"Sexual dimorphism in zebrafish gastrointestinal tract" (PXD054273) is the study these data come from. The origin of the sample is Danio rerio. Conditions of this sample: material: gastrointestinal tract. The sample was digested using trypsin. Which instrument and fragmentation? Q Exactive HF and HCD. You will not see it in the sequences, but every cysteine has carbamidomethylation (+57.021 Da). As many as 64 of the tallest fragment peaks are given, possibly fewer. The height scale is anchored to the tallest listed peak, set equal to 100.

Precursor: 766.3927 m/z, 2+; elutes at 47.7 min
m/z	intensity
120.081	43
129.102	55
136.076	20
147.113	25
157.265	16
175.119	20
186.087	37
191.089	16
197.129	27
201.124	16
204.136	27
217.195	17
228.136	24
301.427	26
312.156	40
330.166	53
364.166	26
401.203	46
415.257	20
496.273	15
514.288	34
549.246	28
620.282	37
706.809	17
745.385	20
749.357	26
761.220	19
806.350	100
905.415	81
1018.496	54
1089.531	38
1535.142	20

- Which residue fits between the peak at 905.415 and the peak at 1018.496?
  The interval measures 113.081 and matches leucine or isoleucine (L/I), residue mass 113.084.

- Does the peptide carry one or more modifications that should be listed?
  No, there is none to report.

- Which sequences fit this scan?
  1. ITDLAIVGEAGQCGK, 99%

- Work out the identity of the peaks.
  y1-H2O	129.102
y1	147.113
GQ internal	186.087
b2-H2O	197.129
y2	204.136
b3-H2O	312.156
b3	330.166
y3	364.166
TDLA internal	401.203
b5-H2O	496.273
b5	514.288
y5	549.246
y6	620.282
y8	806.350
y9	905.415
y10	1018.496
y11	1089.531

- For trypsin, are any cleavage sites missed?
  No, none.